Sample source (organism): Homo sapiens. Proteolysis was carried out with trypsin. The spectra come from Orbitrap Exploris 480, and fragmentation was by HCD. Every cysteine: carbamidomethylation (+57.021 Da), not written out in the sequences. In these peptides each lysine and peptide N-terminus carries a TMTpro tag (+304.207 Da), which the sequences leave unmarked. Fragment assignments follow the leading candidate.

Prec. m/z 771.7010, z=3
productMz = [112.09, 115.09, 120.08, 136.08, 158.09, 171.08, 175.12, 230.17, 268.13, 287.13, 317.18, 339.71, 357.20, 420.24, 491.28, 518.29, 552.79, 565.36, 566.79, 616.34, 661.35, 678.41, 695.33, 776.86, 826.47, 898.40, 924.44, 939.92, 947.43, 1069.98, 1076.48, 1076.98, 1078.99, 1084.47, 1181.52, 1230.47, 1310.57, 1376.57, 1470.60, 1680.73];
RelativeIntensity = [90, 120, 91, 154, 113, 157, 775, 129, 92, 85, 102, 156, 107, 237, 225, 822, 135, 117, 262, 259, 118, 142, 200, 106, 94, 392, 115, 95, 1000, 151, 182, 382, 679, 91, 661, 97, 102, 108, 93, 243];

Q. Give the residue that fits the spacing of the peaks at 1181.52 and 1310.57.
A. The gap comes to 129.05. The residue that fits is glutamate (E), residue mass 129.04.

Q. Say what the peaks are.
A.
175.12 y1 +R
518.29 y4 +TLE
924.44 y7 +YQD
1084.47 y8 +C
1181.52 y9 +P
1310.57 y10 +E
1470.60 y11 +C
1680.73 y13 +PL
947.43 y15++ +GR
420.24 b1 +D
317.18 b3++ +GR
566.79 b7++
695.33 b9++ +PC
776.86 b10++ +Y
898.40 b12++ +QD
1069.98 b15++ +TLE
158.09 y1-NH3
287.13 y2-NH3
616.34 b3-NH3
357.20 b4-NH3++
826.47 b5-NH3
939.92 b13-H2O++
112.09 imm(R-NH3)
136.08 imm(Y)

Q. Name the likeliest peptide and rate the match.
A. DGRPLCEPCYQDTLER
Confidence: confident

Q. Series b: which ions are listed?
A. b1, b3, b7, b9, b10, b12 and b15.

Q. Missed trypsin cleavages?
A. The peptide contains none.

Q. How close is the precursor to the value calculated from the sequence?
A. Expected m/z 771.7023; deviation -1.7 ppm.

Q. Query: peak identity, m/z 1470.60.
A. The ion y11 accounts for m/z 1470.60: the last 11 residues (CEPCYQDTLER), charge 1+.